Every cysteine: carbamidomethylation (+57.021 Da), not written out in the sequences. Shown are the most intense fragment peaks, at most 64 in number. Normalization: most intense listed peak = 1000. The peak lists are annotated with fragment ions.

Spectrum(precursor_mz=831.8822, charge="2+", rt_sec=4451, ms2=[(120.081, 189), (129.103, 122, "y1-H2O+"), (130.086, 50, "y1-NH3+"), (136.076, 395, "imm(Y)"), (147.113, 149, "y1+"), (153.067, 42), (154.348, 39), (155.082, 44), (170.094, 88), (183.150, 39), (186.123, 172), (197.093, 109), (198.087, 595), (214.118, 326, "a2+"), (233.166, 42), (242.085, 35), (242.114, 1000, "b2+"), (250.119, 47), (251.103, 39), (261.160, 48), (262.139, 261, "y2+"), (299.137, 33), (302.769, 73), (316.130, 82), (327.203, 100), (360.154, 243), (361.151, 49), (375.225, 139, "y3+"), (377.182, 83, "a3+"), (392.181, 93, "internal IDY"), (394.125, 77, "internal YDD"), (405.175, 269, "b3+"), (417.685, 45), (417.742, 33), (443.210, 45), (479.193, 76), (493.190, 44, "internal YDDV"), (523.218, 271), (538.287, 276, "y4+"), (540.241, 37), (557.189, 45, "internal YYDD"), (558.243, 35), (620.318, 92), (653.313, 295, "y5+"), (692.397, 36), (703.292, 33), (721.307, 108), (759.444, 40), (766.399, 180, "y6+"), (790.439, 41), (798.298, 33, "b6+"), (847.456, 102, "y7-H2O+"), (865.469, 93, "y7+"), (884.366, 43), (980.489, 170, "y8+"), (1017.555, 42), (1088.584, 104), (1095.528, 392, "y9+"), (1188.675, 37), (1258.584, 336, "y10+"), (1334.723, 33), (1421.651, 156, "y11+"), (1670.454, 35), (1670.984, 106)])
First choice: (+26)-TNYYDDVIDYIDK
Estimated probability: 0.80
Also possible: none

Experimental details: Sample from Drosophila melanogaster. Conditions of this sample: material: flight muscle. The proteins were cleaved with trypsin. Instrument: Q Exactive HF; fragmentation: HCD.